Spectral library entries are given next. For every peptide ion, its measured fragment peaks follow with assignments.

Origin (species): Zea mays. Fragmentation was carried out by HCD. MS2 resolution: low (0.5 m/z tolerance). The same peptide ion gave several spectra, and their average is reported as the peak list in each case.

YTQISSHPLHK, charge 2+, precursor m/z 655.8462
119.09	9	?
129.12	29	y1-18
130.09	9	?
136.11	66	?
146.04	12	?
147.04	22	y1
192.04	25	?
214.15	10	?
230.01	15	?
233.12	17	?
236.98	26	a2
247.10	9	b2-18
250.03	100	?
251.01	16	?
261.02	10	?
265.12	9	b2
266.08	11	y2-18
275.15	16	?
278.05	24	?
278.97	8	?
284.15	22	y2
348.17	11	?
365.06	9	a3
373.11	12	?
375.03	40	b3-18
376.04	9	?
390.12	8	?
393.02	12	b3
476.21	14	y4-18
494.24	65	y4
495.19	13	y4 isotope
500.47	9	?
501.28	12	?
506.22	14	b4
514.96	31	?
517.15	16	?
519.14	9	?
523.85	20	y9^2
526.11	11	?
574.40	14	?
598.89	9	?
603.74	11	?
613.28	9	?
631.33	13	y5
638.39	14	?
647.12	36	parent-18^2
648.00	17	?
718.41	10	y6
787.39	8	y7-18
799.35	11	b7-18
805.36	48	y7
806.34	23	y7 isotope
817.38	37	b7
818.44	13	b7 isotope
900.37	10	?
918.44	39	y8
919.45	19	y8 isotope
928.50	8	?
946.39	25	?
947.46	13	?
1029.50	14	y9-17
1033.45	76	?
1034.45	37	?
1046.51	10	y9
Estimated confidence: 99%